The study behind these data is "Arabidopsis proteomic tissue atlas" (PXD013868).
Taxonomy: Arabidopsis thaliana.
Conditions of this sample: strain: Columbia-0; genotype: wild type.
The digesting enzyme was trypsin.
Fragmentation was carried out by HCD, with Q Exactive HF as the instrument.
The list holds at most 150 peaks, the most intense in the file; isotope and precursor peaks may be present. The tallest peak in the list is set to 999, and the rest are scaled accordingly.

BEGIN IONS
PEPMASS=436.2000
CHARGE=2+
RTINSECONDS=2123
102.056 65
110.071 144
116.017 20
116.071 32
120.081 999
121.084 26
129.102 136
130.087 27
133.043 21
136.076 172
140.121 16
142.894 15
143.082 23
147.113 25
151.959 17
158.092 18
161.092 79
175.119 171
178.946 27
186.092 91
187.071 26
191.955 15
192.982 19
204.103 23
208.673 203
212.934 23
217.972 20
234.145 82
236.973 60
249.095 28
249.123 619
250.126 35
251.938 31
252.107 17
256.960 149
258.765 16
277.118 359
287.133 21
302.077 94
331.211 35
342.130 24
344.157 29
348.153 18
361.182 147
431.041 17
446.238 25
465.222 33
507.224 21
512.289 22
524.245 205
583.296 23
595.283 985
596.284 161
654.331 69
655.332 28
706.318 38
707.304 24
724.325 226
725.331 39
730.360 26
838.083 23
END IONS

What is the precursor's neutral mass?
By the relation M = (m/z − 1.00728) × 2, M is 870.385 Da.

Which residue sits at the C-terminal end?
Arginine, symbol R.

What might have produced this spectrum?
FEAYGER
Confidence: confident

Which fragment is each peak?
immonium E 102.06
immonium F 120.08
immonium F isotope 121.08
immonium Y 136.08
y1-NH3 158.09
y1 175.12
int GE 187.07
a2 249.12
a2 isotope 250.13
b2 277.12
y2-NH3 287.13
y3-NH3 344.16
b3 348.15
y3 361.18
y4-NH3 507.22
y4 524.25
y5 595.28
y5 isotope 596.28
y6-H2O 706.32
y6-NH3 707.30
y6 724.33
y6 isotope 725.33

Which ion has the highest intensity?
The annotation at m/z 120.081 is immonium F, which stands for the immonium ion of phenylalanine.